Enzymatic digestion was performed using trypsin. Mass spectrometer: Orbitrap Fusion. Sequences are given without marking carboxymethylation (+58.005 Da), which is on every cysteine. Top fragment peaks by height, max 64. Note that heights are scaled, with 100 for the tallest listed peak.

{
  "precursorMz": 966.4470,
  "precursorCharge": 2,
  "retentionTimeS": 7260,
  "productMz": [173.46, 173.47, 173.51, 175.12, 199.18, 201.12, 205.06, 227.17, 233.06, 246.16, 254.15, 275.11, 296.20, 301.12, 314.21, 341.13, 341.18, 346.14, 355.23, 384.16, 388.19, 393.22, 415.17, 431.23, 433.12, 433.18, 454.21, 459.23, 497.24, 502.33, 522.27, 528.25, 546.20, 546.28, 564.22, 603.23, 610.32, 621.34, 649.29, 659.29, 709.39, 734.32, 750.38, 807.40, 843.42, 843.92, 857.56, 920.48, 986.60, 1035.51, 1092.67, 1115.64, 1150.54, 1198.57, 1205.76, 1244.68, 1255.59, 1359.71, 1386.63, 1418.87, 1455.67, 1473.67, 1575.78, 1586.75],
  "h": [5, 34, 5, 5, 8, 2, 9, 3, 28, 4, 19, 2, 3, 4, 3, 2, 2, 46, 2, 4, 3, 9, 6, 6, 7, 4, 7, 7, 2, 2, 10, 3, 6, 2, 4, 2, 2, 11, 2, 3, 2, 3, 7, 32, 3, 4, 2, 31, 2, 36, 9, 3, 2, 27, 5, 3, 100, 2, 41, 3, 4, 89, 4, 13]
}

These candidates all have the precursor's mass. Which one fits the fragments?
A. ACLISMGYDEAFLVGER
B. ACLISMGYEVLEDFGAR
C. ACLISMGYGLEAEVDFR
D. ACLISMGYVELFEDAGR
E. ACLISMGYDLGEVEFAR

ACLISMGYDLGEVEFAR, labeled E.

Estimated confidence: 99%
Interpreted peaks: 175.12 y1 | 199.18 internal LI-CO | 201.12 internal IS | 205.06 a2 | 227.17 internal LI | 233.06 b2 | 246.16 y2 | 275.11 internal CL | 296.20 internal LIS-H2O | 314.21 internal LIS | 346.14 b3 | 388.19 internal CLI | 393.22 y3 | 431.23 a4 | 459.23 b4 | 522.27 y4 | 528.25 b5-H2O | 621.34 y5 | 659.29 b6-H2O | 734.32 b7 | 750.38 y6 | 807.40 y7 | 920.48 y8 | 1035.51 y9 | 1198.57 y10 | 1255.59 y11 | 1386.63 y12 | 1473.67 y13 | 1586.75 y14